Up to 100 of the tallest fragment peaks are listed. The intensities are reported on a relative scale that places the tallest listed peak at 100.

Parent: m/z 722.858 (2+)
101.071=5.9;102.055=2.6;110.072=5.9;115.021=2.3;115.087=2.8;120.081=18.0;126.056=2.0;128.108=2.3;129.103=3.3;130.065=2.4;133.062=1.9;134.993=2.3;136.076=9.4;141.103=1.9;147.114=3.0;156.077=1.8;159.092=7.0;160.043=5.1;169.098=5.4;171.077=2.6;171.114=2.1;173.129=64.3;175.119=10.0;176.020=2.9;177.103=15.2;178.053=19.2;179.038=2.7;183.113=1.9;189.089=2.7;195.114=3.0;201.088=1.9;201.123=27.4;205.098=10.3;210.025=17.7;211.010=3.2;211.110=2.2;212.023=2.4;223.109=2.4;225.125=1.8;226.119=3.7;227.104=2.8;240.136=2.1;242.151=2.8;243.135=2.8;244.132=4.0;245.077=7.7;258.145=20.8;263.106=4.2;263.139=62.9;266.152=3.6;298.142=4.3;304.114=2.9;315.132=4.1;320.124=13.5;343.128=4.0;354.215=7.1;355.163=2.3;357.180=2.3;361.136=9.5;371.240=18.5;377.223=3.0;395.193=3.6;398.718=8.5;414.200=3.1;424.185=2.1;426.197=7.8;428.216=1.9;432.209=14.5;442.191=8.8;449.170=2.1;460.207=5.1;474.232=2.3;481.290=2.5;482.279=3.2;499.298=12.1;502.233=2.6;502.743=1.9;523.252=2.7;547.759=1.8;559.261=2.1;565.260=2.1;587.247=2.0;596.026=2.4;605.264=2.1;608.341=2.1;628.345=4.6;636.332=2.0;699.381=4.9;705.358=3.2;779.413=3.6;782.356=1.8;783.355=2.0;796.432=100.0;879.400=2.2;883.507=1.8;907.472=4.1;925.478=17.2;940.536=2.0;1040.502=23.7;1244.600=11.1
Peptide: SLGFDEPAEQPVR
Confidence: confident, 99%
Mods: none
Chemical formula: C63H97N17O22
Monoisotopic mass: 1443.6994 Da
Bonds covered: 10 of 12
Source protein: Jupiter microtubule associated homolog 1 (Jpt1, P97825)
Peptide ends: one end was not made by the enzyme
Order not fixed by the main ion series: S1-L2, P11-V12
Annotated peaks:
175.119: y(1)+
371.240: y(3)+
499.298: y(4)+
628.345: y(5)+
699.381: y(6)+
796.432: y(7)+
398.718: y(7)++
925.478: y(8)+
1040.502: y(9)+
1244.600: y(11)+
201.123: b(2)+
258.145: b(3)+
354.215: y(3)-NH3+
481.290: y(4)-H2O+
482.279: y(4)-NH3+
779.413: y(7)-NH3+
907.472: y(8)-H2O+
183.113: b(2)-H2O+
240.136: b(3)-H2O+
502.233: b(5)-H2O+
173.129: a(2)+
141.103: int PA-CO
169.098: int PA
171.114: int LG
177.103: int GF-CO
201.088: int AE
205.098: int GF
226.119: int QP
227.104: int EP
245.077: int DE
298.142: int EPA
320.124: int GFD
355.163: int EQP
426.197: int PAEQ
449.170: int GFDE
523.252: int PAEQP
101.071: immonium Q
102.055: immonium E
120.081: immonium F

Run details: organism=Mus musculus. Conditions of this sample: strain: C57BL/6J; material: testis; time: 8 weeks of age; extract: calmodulin immunoprecipitation eluate. Proteins were subjected to digestion with trypsin. The data come from Q Exactive HF. Processing: isotope clusters collapsed and converted to charge 1; other peaks left as measured.